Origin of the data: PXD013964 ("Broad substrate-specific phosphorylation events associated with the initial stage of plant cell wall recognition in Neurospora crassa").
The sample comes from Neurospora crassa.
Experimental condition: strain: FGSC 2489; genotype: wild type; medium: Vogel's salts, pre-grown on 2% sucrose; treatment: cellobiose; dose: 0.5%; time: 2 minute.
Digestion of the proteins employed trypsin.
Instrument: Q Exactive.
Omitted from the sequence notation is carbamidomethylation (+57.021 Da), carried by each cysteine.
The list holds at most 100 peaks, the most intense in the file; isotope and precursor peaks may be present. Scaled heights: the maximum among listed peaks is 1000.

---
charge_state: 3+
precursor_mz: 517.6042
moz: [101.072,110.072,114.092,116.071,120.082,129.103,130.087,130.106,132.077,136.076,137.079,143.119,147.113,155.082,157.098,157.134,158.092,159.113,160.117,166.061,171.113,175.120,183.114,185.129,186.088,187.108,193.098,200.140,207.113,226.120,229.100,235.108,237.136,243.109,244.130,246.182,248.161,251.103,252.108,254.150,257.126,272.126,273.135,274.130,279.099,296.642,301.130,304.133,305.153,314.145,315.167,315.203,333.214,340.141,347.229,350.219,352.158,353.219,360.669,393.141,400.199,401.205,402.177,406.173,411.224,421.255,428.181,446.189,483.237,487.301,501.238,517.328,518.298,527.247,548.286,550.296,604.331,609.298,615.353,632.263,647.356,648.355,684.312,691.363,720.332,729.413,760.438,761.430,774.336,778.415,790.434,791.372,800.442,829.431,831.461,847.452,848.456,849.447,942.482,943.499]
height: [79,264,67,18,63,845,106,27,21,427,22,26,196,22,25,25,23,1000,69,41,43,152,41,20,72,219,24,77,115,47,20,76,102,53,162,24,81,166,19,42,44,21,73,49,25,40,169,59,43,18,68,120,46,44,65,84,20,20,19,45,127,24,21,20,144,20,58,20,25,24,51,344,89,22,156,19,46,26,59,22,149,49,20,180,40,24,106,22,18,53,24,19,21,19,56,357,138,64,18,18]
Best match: AKDYNQAIVHYTK - 99%
Modified residues: none
Formula: C70H107N19O21
Calculated monoisotopic mass: 1549.7889 Da
Precursor mass error: +1.2 ppm
Share of listed intensity explained: 39%
Bonds covered: 10 of 12
Protein: DNAJ domain-containing protein (NCU00170, Q7RXN8)
Residues: 305-317
Organism: Neurospora crassa
Measured neutral mass: 1549.791 Da
Stretches of unproven order: A1-K2, Y4-N5
Fragment matches: y1-H2O 129.10 | Y immonium 136.08 | H immonium 110.07 | y1 147.11 | y4 548.29 | y5 647.36 | y3 411.22 | internal VHY 400.20 | y6 760.44 | y1-NH3 130.09 | internal IVH 350.22 | y2 248.16 | Q immonium 101.07 | b2 200.14 | b3 315.17 | y5 isotope 648.36 | internal DYN 393.14 | b2-NH3 183.11 | b6 720.33 | b5 2+ 296.64 | y1-H2O isotope 130.11 | internal VHY isotope 401.21 | Y immonium isotope 137.08 | internal HYT 402.18 | internal YNQ 406.17 | internal AIVH 421.26 | b6-NH3 2+ 352.16 | b7 791.37 | b6 2+ 360.67 | internal NQA 314.15 | b7-NH3 774.34 | y2-NH3 2+ 116.07